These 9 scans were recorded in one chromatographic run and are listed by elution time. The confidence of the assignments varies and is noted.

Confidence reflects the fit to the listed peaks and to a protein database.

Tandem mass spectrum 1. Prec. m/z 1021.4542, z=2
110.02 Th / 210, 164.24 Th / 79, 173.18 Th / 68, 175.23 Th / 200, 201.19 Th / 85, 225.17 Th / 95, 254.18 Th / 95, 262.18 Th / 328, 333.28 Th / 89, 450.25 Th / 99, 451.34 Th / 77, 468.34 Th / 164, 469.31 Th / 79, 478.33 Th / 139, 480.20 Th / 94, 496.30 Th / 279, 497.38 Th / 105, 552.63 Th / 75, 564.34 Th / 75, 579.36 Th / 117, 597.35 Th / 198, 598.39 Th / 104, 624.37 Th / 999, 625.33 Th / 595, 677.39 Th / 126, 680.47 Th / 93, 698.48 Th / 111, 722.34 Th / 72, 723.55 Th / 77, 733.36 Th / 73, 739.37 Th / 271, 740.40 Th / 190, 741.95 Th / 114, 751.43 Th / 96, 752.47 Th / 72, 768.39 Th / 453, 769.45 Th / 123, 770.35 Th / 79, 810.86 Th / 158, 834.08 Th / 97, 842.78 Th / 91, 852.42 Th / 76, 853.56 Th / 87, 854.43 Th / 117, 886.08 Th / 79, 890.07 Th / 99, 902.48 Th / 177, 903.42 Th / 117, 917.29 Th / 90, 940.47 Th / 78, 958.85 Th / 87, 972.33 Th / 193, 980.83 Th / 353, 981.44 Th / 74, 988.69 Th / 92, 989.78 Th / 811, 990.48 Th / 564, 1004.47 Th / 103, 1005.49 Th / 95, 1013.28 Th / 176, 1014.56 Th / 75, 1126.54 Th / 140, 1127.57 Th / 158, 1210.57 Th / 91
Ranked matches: {"VTASHTTAM[+15.9949]HSYN[+0.9840]GAYASR": "about even, 50%"}
Precursor neutral mass: 2040.894 Da
Annotated peaks: 175.23 [y1]; 262.18 [y2]; 333.28 [y3]; 624.37 [y6]; 739.37 [y7]; 902.48 [y8]; 1126.54 [y10]; 723.55 [y13++]; 886.08 [y16++]; 201.19 [b2]; 597.35 [b6]; 698.48 [b7]; 769.45 [b8]; 722.34 [y7-NH3]; 254.18 [b3-H2O]; 579.36 [b6-H2O]; 680.47 [b7-H2O]; 751.43 [b8-H2O]; 173.18 [a2]; 468.34 [a5]; 478.33 [b5-H2O or y4-H2O]; 496.30 [y4 or b5]; 110.02 [imm H]; 598.39 [b6 isotope]; 770.35 [b8 isotope]; 903.42 [y8 isotope]

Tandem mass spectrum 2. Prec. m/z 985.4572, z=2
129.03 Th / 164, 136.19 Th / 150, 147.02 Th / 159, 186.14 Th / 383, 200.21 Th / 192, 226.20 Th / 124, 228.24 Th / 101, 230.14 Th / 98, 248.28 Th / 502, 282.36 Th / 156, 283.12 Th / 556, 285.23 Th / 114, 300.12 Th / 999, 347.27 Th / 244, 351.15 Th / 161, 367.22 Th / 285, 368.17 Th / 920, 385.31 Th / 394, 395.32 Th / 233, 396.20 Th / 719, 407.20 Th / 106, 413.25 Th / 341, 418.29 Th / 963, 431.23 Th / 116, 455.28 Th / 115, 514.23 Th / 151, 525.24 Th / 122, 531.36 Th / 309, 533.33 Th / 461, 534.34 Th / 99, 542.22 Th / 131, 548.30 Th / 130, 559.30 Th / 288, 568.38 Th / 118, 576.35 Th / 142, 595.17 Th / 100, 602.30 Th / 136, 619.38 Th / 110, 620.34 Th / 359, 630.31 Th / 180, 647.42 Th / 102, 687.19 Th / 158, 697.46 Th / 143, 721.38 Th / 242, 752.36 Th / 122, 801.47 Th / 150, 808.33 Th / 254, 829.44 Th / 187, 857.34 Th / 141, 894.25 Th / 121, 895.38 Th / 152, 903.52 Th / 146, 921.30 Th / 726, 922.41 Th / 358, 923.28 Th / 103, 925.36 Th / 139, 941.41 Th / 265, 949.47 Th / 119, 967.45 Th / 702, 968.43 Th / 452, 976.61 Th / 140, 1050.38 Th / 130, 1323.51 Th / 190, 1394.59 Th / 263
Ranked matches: {"QGNIYAGDTQNSTSN[+0.9840]AVTK": "almost certain, 98%"}
Bond coverage: 15 of 18
Precursor neutral mass: 1968.900 Da
Annotated peaks: 147.02 [y1]; 248.28 [y2]; 347.27 [y3]; 418.29 [y4]; 533.33 [y5]; 620.34 [y6]; 721.38 [y7]; 808.33 [y8]; 1050.38 [y10]; 1323.51 [y13]; 1394.59 [y14]; 921.30 [y18++]; 186.14 [b2]; 300.12 [b3]; 413.25 [b4]; 647.42 [b6]; 129.03 [y1-H2O]; 230.14 [y2-H2O]; 602.30 [y6-H2O]; 283.12 [b3-NH3]; 395.32 [b4-H2O]; 396.20 [b4-NH3]; 559.30 [b5-NH3]; 630.31 [b6-NH3]; 801.47 [b8-H2O]; 548.30 [a5]; 619.38 [a6]; 576.35 [b5 or y11++]; 976.61 [prec-H2O++]; 136.19 [imm Y]; 534.34 [y5 isotope]

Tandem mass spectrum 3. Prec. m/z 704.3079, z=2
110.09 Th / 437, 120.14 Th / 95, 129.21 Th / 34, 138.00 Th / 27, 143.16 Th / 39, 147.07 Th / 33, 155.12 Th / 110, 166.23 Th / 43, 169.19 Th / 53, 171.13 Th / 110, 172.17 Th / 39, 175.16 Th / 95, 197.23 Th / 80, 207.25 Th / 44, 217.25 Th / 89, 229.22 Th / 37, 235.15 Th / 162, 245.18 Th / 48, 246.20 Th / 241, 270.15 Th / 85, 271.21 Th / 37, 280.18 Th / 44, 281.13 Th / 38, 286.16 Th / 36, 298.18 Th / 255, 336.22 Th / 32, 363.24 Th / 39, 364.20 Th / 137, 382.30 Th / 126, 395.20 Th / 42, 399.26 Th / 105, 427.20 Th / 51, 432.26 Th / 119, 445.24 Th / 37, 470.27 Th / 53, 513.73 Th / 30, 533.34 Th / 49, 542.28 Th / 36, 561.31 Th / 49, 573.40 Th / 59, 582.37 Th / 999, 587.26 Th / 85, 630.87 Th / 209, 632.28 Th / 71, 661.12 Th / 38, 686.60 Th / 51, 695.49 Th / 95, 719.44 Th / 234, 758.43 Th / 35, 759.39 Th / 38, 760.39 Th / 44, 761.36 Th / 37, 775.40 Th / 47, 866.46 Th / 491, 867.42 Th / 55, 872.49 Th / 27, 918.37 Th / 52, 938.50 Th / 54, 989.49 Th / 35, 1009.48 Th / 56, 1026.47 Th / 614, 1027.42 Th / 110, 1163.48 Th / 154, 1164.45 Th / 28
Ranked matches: {"FPHC[+57.0215]FSAEGEAR": "almost certain, 99%"}
Bond coverage: 10 of 11
Precursor neutral mass: 1406.601 Da
Annotated peaks: 175.16 [y1]; 246.20 [y2]; 432.26 [y4]; 561.31 [y5]; 632.28 [y6]; 719.44 [y7]; 866.46 [y8]; 1026.47 [y9]; 513.73 [y9++]; 1163.48 [y10]; 582.37 [y10++]; 630.87 [y11++]; 245.18 [b2]; 382.30 [b3]; 542.28 [b4]; 229.22 [y2-NH3]; 1009.48 [y9-NH3]; 364.20 [b3-H2O]; 758.43 [b6-H2O]; 217.25 [a2]; 695.49 [prec-H2O++]; 110.09 [imm H]; 867.42 [y8 isotope]; 1027.42 [y9 isotope]; 1164.45 [y10 isotope]

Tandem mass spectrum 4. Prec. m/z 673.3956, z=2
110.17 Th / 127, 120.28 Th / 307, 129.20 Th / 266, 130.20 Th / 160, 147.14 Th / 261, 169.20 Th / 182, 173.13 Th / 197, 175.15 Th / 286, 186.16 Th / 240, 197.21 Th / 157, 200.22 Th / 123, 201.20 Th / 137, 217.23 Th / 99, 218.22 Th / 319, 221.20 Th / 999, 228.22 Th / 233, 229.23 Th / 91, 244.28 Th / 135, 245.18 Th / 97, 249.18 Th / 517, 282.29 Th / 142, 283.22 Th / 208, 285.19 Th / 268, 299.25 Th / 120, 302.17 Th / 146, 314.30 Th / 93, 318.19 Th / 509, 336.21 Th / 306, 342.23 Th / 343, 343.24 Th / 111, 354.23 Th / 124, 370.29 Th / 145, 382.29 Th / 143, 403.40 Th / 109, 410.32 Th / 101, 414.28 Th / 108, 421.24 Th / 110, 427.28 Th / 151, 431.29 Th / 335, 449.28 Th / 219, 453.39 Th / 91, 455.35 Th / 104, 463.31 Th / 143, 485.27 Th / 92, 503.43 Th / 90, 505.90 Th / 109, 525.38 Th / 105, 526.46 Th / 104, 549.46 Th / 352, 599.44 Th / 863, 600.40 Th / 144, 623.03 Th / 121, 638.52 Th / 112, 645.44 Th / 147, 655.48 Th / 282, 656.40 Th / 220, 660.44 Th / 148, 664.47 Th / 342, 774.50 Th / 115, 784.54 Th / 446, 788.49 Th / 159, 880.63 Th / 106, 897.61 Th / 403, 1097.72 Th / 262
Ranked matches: {"TFSIIK[+57.0215]PNAVAK": "more likely than not, 70%"}
Precursor neutral mass: 1344.777 Da
Annotated peaks: 147.14 [y1]; 218.22 [y2]; 599.44 [y6]; 784.54 [y7]; 897.61 [y8]; 505.90 [y9++]; 1097.72 [y10]; 549.46 [y10++]; 623.03 [y11++]; 249.18 [b2]; 336.21 [b3]; 449.28 [b4]; 129.20 [y1-H2O]; 200.22 [y2-H2O]; 201.20 [y2-NH3]; 299.25 [y3-H2O]; 370.29 [y4-H2O]; 485.27 [y5-NH3]; 318.19 [b3-H2O]; 431.29 [b4-H2O]; 221.20 [a2]; 421.24 [a4]; 664.47 [prec-H2O++]; 120.28 [imm F]; 600.40 [y6 isotope]

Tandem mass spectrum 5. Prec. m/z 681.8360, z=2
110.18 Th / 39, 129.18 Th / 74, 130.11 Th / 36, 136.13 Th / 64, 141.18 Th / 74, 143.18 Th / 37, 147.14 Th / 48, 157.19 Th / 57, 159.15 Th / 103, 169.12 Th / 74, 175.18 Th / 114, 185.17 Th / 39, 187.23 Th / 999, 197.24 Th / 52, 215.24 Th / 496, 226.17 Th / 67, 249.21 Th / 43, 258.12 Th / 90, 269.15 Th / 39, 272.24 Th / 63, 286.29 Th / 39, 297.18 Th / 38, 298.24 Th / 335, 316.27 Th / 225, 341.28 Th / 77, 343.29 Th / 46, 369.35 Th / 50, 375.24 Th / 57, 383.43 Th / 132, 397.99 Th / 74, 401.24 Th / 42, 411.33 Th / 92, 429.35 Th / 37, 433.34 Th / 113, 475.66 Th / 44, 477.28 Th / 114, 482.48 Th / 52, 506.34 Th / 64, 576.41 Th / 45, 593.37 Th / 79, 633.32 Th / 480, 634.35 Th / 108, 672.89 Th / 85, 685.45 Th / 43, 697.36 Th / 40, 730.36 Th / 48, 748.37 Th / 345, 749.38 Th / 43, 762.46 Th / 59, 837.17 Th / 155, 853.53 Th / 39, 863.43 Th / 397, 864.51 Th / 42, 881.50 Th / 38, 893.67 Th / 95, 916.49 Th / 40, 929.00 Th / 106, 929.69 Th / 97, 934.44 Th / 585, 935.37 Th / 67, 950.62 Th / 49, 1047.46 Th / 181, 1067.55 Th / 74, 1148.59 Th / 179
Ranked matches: {"TLTIADN[+0.9840]GVGMNR": "almost certain, 99%"}
Bond coverage: 9 of 12
Precursor neutral mass: 1361.657 Da
Annotated peaks: 175.18 [y1]; 477.28 [y4]; 576.41 [y5]; 633.32 [y6]; 748.37 [y7]; 863.43 [y8]; 934.44 [y9]; 1047.46 [y10]; 1148.59 [y11]; 215.24 [b2]; 316.27 [b3]; 429.35 [b4]; 730.36 [b7]; 157.19 [y1-H2O]; 272.24 [y2-NH3]; 916.49 [y9-H2O]; 197.24 [b2-H2O]; 298.24 [b3-H2O]; 411.33 [b4-H2O]; 482.48 [b5-H2O]; 187.23 [a2]; 401.24 [a4]; 672.89 [prec-H2O++]; 634.35 [y6 isotope]; 749.38 [y7 isotope]; 864.51 [y8 isotope]; 935.37 [y9 isotope]

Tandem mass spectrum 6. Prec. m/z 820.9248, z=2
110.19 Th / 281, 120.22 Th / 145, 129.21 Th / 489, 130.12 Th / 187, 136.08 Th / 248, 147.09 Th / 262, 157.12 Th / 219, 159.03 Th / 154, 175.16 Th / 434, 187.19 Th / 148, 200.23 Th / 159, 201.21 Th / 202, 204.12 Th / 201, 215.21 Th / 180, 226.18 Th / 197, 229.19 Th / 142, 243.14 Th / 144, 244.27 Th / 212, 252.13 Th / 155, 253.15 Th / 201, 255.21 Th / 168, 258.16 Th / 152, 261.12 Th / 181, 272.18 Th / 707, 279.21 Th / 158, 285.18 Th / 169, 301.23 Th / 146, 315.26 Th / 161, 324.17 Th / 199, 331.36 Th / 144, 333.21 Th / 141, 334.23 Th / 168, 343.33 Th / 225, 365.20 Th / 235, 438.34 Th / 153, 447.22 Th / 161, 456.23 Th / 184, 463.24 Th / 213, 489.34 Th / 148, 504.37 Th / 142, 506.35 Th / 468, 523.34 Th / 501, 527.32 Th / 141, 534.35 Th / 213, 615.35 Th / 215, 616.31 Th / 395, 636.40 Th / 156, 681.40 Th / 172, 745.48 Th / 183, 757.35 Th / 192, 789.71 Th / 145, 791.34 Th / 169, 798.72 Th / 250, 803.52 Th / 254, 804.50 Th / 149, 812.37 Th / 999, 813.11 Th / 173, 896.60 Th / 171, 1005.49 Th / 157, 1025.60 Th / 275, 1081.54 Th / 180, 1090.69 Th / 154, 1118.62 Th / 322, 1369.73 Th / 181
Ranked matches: {"RNETN[+0.9840]ELFIPPGPR": "more likely than not, 65%", "RN[+0.9840]ETNELFIPPGPR": "less likely, 20%"}
Precursor neutral mass: 1639.835 Da
Annotated peaks (best match): 175.16 [y1]; 272.18 [y2]; 523.34 [y5]; 636.40 [y6]; 896.60 [y8]; 1025.60 [y9]; 616.31 [b5]; 745.48 [b6]; 1005.49 [b8]; 1118.62 [b9]; 1369.73 [b12]; 157.12 [y1-H2O]; 255.21 [y2-NH3]; 506.35 [y5-NH3]; 253.15 [b2-H2O]; 129.21 [a1]; 243.14 [a2]; 812.37 [prec-H2O++]; 120.22 [imm F]

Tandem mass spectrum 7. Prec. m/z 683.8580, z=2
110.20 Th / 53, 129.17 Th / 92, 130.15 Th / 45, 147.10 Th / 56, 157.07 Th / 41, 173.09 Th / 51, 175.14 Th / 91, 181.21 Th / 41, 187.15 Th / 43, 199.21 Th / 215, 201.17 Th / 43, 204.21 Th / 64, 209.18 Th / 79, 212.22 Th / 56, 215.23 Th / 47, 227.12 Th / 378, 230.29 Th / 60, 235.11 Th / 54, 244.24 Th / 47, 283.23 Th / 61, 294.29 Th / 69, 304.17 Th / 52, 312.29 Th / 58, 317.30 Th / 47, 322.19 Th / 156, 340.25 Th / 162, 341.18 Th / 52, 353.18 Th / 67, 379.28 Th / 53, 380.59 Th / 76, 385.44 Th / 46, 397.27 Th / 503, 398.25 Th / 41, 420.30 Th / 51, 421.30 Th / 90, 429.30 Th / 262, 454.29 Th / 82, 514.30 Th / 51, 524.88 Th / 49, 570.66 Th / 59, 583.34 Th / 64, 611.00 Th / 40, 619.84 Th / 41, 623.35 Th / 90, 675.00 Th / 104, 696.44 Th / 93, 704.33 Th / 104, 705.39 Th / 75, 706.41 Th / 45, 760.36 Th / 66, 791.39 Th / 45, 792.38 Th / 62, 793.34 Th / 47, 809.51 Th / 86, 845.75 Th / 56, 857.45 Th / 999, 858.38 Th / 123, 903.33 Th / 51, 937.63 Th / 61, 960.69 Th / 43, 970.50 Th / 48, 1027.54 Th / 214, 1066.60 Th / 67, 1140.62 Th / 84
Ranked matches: {"[+26.0157]-EALGLPHSDVFR": "more likely than not, 80%"}
Precursor neutral mass: 1365.701 Da
Annotated peaks: 175.14 [y1]; 421.30 [y3]; 623.35 [y5]; 760.36 [y6]; 857.45 [y7]; 429.30 [y7++]; 970.50 [y8]; 1027.54 [y9]; 1140.62 [y10]; 227.12 [b2]; 340.25 [b3]; 397.27 [b4]; 157.07 [y1-H2O]; 304.17 [y2-H2O]; 209.18 [b2-H2O]; 379.28 [b4-H2O]; 199.21 [a2]; 312.29 [a3]; 322.19 [y2 or b3-H2O]; 675.00 [prec-H2O++]; 110.20 [imm H]; 398.25 [b4 isotope]; 858.38 [y7 isotope]

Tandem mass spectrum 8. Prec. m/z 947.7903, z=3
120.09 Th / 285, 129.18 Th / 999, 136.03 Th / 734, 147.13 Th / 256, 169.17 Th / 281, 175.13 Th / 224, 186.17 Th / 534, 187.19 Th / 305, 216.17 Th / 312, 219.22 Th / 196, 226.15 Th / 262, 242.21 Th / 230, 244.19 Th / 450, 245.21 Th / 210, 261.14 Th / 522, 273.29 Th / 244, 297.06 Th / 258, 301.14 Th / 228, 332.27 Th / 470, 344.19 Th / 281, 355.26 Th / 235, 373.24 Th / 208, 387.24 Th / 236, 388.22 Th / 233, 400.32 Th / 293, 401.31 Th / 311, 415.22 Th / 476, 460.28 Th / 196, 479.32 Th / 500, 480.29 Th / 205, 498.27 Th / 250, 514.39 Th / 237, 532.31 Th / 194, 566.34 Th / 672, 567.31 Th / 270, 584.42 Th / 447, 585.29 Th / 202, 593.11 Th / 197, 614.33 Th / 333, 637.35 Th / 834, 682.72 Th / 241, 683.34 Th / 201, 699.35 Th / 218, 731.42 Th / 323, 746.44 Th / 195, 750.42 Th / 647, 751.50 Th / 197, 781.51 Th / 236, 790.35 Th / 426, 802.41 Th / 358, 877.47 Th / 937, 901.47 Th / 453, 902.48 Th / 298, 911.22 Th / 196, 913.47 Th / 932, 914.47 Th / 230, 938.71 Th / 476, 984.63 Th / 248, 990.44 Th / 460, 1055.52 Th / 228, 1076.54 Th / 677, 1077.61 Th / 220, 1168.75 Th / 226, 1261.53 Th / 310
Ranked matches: {"DSGKPVFAVGENYSQGQYYLASFANK via the M+1 peak": "almost certain, 99%"}
Bond coverage: 16 of 25
Precursor neutral mass: 2840.349 Da (M+1 peak)
Annotated peaks: 147.13 [y1]; 261.14 [y2]; 332.27 [y3]; 479.32 [y4]; 566.34 [y5]; 637.35 [y6]; 750.42 [y7]; 913.47 [y8]; 1076.54 [y9]; 1261.53 [y11]; 877.47 [y15++]; 1055.52 [y19++]; 584.42 [b6]; 731.42 [b7]; 802.41 [b8]; 901.47 [b9]; 682.72 [b13++]; 790.35 [b15++]; 129.18 [y1-H2O]; 781.51 [b15-H2O++]; 175.13 [a2]; 120.09 [imm F]; 136.03 [imm Y]; 480.29 [y4 isotope]; 585.29 [b6 isotope]; 751.50 [y7 isotope]; 902.48 [b9 isotope]; 914.47 [y8 isotope]; 1077.61 [y9 isotope]

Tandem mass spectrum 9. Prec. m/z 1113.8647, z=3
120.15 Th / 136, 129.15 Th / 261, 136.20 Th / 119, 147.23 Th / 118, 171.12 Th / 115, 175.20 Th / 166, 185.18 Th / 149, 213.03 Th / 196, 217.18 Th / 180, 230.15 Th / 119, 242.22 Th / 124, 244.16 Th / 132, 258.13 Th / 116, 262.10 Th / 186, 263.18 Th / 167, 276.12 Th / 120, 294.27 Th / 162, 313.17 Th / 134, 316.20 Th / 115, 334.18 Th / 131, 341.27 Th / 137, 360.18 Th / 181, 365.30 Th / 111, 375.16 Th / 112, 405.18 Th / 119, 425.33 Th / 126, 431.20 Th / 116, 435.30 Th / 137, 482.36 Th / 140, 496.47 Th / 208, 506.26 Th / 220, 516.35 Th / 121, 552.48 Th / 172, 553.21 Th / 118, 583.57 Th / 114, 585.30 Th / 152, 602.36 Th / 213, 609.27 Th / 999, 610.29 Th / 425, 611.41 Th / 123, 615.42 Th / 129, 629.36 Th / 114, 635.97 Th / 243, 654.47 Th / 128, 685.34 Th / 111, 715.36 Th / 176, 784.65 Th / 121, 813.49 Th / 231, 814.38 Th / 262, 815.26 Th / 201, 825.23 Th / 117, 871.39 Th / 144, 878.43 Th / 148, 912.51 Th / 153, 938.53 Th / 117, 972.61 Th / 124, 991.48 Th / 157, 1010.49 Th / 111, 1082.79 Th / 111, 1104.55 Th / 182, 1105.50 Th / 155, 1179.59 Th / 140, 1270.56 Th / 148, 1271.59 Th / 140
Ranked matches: {"C[+57.0215]TKPGGYNLIVAAM[+15.9949]DTPDFPC[+57.0215]TVGFPFAFK via the M+2 peak": "almost certain, 99%"}
Bond coverage: 12 of 29
Precursor neutral mass: 3338.572 Da (M+2 peak)
Annotated peaks: 147.23 [y1]; 294.27 [y2]; 365.30 [y3]; 609.27 [y5]; 813.49 [y7]; 912.51 [y8]; 1270.56 [y11]; 635.97 [y11++]; 262.10 [b2]; 878.43 [b8]; 991.48 [b9]; 496.47 [b9++]; 1104.55 [b10]; 602.36 [b11++]; 129.15 [y1-H2O]; 244.16 [b4++ or b2-H2O]; 120.15 [imm F]; 136.20 [imm Y]; 610.29 [y5 isotope]; 1105.50 [b10 isotope]; 1271.59 [y11 isotope]

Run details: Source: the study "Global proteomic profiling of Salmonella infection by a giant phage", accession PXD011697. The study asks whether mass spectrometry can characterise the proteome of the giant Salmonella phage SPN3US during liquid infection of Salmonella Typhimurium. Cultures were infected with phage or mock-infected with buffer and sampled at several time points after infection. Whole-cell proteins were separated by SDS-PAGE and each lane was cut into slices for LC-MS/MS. Sample conditions: organism: Salmonella enterica serovar Typhimurium; material: cells; medium: M9CA medium with glucose. Enzymatic digestion was performed using trypsin. Instrument of acquisition: Orbitrap Fusion Lumos. Low-resolution MS/MS; allow 0.5 m/z on fragment masses.